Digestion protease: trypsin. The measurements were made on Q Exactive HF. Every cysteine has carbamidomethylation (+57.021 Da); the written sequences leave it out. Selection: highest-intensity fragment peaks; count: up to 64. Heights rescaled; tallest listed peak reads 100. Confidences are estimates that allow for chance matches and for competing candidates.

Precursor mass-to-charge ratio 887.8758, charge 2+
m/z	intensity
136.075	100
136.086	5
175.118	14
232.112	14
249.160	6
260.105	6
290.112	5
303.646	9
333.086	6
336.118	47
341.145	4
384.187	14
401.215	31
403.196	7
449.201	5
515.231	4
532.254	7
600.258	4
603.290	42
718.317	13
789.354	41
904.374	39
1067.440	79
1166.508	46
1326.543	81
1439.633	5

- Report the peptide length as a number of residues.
  A total of 15 residues.

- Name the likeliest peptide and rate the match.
  GDYICVYDADAMPER
Confidence in the match: very high
Next best: none found

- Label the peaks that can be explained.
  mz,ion
136.075,Y immonium
175.118,y1
232.112,internal CV-CO
260.105,internal CV
336.118,b3
384.187,y3-NH3
401.215,y3
449.201,b4
515.231,y4-NH3
532.254,y4
603.290,y5
718.317,y6
789.354,y7
904.374,y8
1067.440,y9
1166.508,y10
1326.543,y11
1439.633,y12

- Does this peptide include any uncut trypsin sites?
  No missed cleavages.

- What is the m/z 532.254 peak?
  m/z 532.254 corresponds to y4, i.e. the last 4 residues (MPER), charge 1+.

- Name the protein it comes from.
  Glycosyltransferase family 2 protein (IGS65_001475, A0AAX1K335), residues 136 to 150.